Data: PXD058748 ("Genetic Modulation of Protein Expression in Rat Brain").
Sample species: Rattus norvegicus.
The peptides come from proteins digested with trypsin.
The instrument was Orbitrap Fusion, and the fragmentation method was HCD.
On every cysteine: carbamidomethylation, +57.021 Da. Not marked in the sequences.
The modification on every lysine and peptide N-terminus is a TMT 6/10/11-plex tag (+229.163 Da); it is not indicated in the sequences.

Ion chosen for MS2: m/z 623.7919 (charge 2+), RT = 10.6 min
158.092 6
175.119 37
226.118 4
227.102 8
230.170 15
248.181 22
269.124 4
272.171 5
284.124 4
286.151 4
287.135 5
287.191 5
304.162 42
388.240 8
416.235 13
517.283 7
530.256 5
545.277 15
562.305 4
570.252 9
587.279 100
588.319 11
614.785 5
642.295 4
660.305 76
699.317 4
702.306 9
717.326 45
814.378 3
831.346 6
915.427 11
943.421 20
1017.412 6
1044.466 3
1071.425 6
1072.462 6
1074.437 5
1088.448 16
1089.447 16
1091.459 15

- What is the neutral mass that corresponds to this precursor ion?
  1245.569 Da, the result of (m/z minus 1.00728) times 2.

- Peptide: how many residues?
  Peptide length = 9 residues.

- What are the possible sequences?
  1. GEEDGPEER	0.99

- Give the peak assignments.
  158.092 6 y1-NH3
175.119 37 y1
226.118 4 ?
227.102 8 int(PE)
230.170 15 whole tag
248.181 22 ?
269.124 4 ?
272.171 5 ?
284.124 4 int(GPE)
286.151 4 y2-H2O
287.135 5 y2-NH3
287.191 5 b1
304.162 42 y2
388.240 8 a2
416.235 13 b2
517.283 7 a3
530.256 5 y4
545.277 15 b3
562.305 4 ?
570.252 9 y5-NH3
587.279 100 y5
588.319 11 ?
614.785 5 parent-H2O^2
642.295 4 b4-H2O
660.305 76 b4
699.317 4 b5-H2O
702.306 9 y6
717.326 45 b5
814.378 3 b6
831.346 6 y7
915.427 11 a7
943.421 20 b7
1017.412 6 ?
1044.466 3 a8
1071.425 6 ?
1072.462 6 b8
1074.437 5 ?
1088.448 16 ?
1089.447 16 ?
1091.459 15 ?

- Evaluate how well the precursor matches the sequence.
  The computed m/z is 623.7911; the error is therefore +1.3 ppm.

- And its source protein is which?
  Heterogeneous nuclear ribonucleoprotein U-like protein 2 (Hnrnpul2, A6HZV0), residues 150 to 158.

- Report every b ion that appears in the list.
  b1, b2, b3, b4, b5, b6, b7 and b8.